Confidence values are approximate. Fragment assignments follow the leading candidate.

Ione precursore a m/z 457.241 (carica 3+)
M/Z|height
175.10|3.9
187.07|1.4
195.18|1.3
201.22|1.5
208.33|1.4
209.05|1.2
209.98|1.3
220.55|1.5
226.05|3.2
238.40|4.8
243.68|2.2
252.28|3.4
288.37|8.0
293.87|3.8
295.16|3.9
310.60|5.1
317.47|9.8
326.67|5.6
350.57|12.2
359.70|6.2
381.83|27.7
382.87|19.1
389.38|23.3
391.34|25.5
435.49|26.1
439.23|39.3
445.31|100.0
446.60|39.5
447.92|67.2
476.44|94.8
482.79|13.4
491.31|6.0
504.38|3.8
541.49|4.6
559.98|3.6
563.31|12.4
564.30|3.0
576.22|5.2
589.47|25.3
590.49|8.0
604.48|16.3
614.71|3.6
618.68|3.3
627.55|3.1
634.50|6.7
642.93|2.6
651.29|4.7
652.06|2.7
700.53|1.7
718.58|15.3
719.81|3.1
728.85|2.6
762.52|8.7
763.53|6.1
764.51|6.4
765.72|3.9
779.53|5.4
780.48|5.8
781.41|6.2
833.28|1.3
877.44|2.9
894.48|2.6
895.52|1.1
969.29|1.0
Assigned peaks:
- 288.37: y2
- 389.38: y3
- 476.44: y4
- 589.47: y5
- 718.58: y6
- 781.41: b6
- 391.34: b6++
- 894.48: b7
- 447.92: b7++
- 491.31: b8++
- 590.49: y5 isotope
- 895.52: b7 isotope
Ranked matches: {"KNHE[+14.0157]EEISTLR": "low, 45%", "KNHEE[+14.0157]EISTLR": "low, 45%"}
Species: Homo sapiens

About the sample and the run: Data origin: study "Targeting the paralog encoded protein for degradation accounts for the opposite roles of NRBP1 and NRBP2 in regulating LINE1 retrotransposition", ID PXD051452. The sample under study is from Homo sapiens. Recorded for this sample: strain: MCF-7; material: cells; extract: immunoprecipitate, in-gel trypsin digest. The proteins had been digested by trypsin. Fragment masses are of low resolution, good to about 0.5 m/z.